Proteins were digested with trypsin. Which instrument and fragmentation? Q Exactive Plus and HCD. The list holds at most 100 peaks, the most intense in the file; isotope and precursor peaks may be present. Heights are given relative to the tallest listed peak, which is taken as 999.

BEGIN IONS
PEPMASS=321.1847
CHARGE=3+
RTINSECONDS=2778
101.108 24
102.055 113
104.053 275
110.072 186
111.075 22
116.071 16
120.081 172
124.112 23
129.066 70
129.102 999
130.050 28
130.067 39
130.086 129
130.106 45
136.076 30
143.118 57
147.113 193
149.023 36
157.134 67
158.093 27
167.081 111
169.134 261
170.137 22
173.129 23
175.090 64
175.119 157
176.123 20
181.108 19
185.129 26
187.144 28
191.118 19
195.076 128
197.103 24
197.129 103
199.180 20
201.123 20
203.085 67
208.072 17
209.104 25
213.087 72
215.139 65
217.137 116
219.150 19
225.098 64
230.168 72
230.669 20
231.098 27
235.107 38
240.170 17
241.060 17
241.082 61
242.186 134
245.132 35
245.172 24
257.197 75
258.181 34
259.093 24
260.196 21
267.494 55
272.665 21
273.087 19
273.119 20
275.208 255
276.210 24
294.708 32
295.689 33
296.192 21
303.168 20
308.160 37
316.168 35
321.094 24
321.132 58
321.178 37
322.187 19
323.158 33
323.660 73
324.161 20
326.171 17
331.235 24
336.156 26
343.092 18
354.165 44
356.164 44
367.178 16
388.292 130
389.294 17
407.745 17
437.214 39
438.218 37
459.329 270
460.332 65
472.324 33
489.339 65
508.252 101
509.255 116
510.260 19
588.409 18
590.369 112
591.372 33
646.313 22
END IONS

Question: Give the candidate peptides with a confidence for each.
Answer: EELMALKK
Confidence: secure, 99%

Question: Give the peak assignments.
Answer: 147.113: y1 | 275.208: y2 | 388.292: y3 | 459.329: y4 | 230.168: y4++ | 590.369: y5 | 295.689: y5++ | 259.093: b2 | 129.102: y1-H2O | 130.086: y1-NH3 | 257.197: y2-H2O | 258.181: y2-NH3 | 407.745: y7-H2O++ | 241.082: b2-H2O | 354.165: b3-H2O | 102.055: a1 | 231.098: a2 | 316.168: int(LMA) | 101.108: imm. K | 104.053: imm. M | 230.669: y4++ M+1 | 276.210: y2 M+1 | 296.192: y5++ M+1 | 389.294: y3 M+1 | 460.332: y4 M+1 | 591.372: y5 M+1

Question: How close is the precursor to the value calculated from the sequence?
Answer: Calculation gives m/z 321.1844, hence an error of +0.9 ppm.

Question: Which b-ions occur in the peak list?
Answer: b2.